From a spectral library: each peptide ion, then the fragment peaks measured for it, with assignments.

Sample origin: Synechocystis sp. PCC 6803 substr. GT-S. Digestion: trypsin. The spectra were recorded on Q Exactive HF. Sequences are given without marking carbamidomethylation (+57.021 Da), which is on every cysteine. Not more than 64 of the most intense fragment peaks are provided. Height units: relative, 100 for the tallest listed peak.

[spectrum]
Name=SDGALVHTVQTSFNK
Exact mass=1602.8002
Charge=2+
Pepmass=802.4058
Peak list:
120.081, 11% imm(F); 129.102, 35% y1-H2O+;
136.076, 26%; 147.113, 17% y1+;
175.118, 9%; 226.118, 12%;
242.149, 10% int(GAL); 244.128, 11% y2-NH3+;
260.087, 18% b3+; 261.155, 35% y2+;
303.130, 10% a4+; 313.114, 10% b4-H2O+;
326.145, 11%; 331.124, 45% b4+;
408.226, 15% y3+; 416.214, 18% a5+;
426.198, 20% b5-H2O+; 444.208, 46% b5+;
448.233, 11%; 495.256, 17% y4+;
497.259, 13%; 515.285, 11% a6+;
522.267, 9% y9-H2O++; 525.265, 10% b6-H2O+;
531.272, 23% y9++; 532.777, 39%;
543.277, 20% b6+; 549.281, 25%;
580.802, 11% y10++; 581.341, 22%;
596.304, 19% y5+; 620.317, 16%;
637.348, 14% y11++; 650.360, 9%;
652.341, 9% a7+; 668.372, 32%;
680.335, 26% b7+; 701.377, 49% y13++;
707.339, 9% y6-NH3+; 721.365, 18%;
724.361, 16% y6+; 781.384, 14% b8+;
793.402, 41% parent-H2O++; 823.430, 21% y7+;
862.442, 11% b9-H2O+; 868.401, 13%;
880.453, 15% b9+; 924.476, 48% y8+;
959.428, 10%; 993.510, 14%;
997.445, 14%; 1008.508, 16% b10+;
1043.527, 11% y9-H2O+; 1061.536, 100% y9+;
1064.547, 39%; 1119.511, 14%;
1160.602, 40% y10+; 1183.505, 34%;
1227.614, 12%; 1325.655, 10% b13-H2O+;
1343.656, 9% b13+; 1346.568, 10%;
1457.702, 9% b14+; 1458.695, 13% b14+ isotope
Estimated confidence: confident